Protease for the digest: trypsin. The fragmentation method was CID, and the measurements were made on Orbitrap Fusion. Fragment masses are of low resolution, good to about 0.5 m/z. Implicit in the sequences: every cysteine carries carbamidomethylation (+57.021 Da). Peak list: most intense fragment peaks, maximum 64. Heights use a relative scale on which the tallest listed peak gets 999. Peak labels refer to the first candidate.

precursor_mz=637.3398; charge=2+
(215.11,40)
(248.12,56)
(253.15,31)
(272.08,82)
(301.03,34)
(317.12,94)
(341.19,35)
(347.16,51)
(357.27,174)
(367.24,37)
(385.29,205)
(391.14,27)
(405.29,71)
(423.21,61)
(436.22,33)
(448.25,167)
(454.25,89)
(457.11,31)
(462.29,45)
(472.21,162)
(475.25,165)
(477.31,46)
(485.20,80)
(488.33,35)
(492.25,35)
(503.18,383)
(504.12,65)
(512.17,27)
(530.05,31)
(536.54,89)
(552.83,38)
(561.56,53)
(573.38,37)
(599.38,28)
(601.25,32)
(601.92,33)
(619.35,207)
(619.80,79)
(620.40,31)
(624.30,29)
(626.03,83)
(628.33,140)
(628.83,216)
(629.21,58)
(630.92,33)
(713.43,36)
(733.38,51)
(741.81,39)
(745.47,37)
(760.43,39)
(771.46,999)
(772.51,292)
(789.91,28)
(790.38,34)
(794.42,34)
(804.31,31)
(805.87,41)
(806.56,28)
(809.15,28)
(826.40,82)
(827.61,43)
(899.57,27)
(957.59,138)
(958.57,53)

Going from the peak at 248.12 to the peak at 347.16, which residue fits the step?
Between the peaks lies a gap of 99.04, matching valine (V), for which the residue mass is 99.07.

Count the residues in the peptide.
Residue count: 11.

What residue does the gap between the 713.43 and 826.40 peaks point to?
Measured gap 112.97 versus residue mass 113.08: a match to leucine or isoleucine (L/I).

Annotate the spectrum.
- 248.12: y_2+ +TK
- 347.16: y_3+ +V
- 448.25: y_4+ +T
- 771.46: y_7+ +PLL
- 957.59: y_8+ +W
- 536.54: y_9++ +N
- 317.12: b_3+ +DSN
- 503.18: b_4+ +W
- 713.43: b_6+ +PL
- 826.40: b_7+ +L
- 485.20: b_4-H2O+
- 475.25: a_4+
- 628.33: prec-H2O++
- 504.12: b_4+ iso1
- 772.51: y_7+ iso1
- 958.57: y_8+ iso1

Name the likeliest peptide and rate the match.
DSNWPLLTVTK (high, 99%)

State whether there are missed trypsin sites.
None present.

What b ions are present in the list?
b3, b4, b6 and b7.

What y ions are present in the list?
y2, y3, y4, y7, y8 and y9.